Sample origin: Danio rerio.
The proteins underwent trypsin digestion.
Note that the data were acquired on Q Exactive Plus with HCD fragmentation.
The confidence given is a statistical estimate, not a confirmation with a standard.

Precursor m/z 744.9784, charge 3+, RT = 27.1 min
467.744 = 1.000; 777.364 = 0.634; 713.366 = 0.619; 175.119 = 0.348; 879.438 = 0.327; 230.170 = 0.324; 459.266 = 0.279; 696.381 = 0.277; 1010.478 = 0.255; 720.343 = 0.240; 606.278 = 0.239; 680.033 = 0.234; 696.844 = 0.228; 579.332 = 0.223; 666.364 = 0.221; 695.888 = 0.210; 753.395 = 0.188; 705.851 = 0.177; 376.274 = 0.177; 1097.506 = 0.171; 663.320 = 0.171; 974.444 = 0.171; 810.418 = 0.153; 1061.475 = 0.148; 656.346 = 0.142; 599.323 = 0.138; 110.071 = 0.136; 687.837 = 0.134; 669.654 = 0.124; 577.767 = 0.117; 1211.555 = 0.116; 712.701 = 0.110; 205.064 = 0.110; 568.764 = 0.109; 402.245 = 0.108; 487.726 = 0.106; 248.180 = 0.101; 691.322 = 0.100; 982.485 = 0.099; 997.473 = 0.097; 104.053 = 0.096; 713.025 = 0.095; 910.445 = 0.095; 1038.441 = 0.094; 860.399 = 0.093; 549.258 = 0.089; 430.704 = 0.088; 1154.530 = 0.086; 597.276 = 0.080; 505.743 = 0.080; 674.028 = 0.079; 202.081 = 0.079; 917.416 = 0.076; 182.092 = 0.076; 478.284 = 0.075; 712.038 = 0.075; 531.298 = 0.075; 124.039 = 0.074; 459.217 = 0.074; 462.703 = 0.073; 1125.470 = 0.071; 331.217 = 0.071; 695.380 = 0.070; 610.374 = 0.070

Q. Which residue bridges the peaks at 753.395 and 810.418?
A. Measured gap 57.023 versus residue mass 57.021: a match to glycine (G).

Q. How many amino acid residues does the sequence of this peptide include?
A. 21 residues in total.

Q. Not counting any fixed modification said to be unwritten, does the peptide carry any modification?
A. Affirmative: a TMT 6/10/11-plex tag on the N-terminus, phosphorylation on S7, oxidation on M12 and oxidation on M16.

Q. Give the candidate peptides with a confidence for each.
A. [TMT6plex]-TFTSSGS[Phospho]MSGGM[Oxidation]GGGM[Oxidation]GGGIR
Probability correct: 98%
Competing matches: none

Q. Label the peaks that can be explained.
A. 104.053 is immonium M, 175.119 is y1, 202.081 is internal SGG, 230.170 is tag ion, 331.217 is b1, 402.245 is y4, 430.704 is y10-64^2, 459.266 is y5, 462.703 is y10^2, 478.284 is b2, 579.332 is b3, 599.323 is y7-64, 656.346 is y8-64, 663.320 is y7, 666.364 is b4, 713.366 is y9-64, 720.343 is y8, 753.395 is b5, 777.364 is y9, 810.418 is b6, 860.399 is y10-64, 879.438 is b7-98, 917.416 is y11-64, 974.444 is y12-64, 1010.478 is b8-98, 1038.441 is y12, 1061.475 is y13-64, 1097.506 is b9-98, 1125.470 is y13, 1154.530 is b10-98, 1211.555 is b11-98

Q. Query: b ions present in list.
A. b1, b2, b3, b4, b5 and b6.

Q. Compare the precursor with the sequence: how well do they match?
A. The error is -3.6 ppm, given a calculated m/z of 744.9811.

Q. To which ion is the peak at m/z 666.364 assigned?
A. mz=666.364; ion=b4; description=the first 4 residues (TFTS), charge 1+